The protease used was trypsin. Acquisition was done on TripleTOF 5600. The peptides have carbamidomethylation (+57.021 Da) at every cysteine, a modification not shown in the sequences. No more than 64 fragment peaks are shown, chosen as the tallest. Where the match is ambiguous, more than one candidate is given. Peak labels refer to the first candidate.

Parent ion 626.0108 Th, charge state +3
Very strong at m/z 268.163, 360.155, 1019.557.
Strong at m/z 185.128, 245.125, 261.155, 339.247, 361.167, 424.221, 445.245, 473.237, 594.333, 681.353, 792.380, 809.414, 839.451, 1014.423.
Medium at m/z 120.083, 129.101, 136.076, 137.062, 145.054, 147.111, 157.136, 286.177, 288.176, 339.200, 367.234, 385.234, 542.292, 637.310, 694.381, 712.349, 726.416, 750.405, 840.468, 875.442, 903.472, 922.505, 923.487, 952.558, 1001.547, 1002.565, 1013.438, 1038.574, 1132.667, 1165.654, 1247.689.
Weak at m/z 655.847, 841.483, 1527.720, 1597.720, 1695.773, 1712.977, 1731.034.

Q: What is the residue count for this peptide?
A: 17 residues.

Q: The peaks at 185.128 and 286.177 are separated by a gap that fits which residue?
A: With a residue mass of 101.048, threonine (T) matches the gap of 101.049.

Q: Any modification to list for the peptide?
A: No modifications to list.

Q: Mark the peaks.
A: F immonium = 120.083, y1-18 = 129.101, Y immonium = 136.076, y1 = 147.111, a2 = 157.136, b2 = 185.128, y2 = 261.155, b3-18 = 268.163, b3 = 286.177, int. PLQ = 339.200, int. PFD = 360.155, b4-18 = 367.234, y3 = 424.221, int. TVPF = 445.245, int. PFDL = 473.237, y5 = 594.333, y6 = 681.353, y7-17 = 792.380, y7 = 809.414, b8-18 = 839.451, y8 = 922.505, y9-18 = 1001.547, y9 = 1019.557

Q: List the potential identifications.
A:
#1 ALTVPFDLPLQSGIYNK, 0.99

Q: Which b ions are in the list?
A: b2 and b3.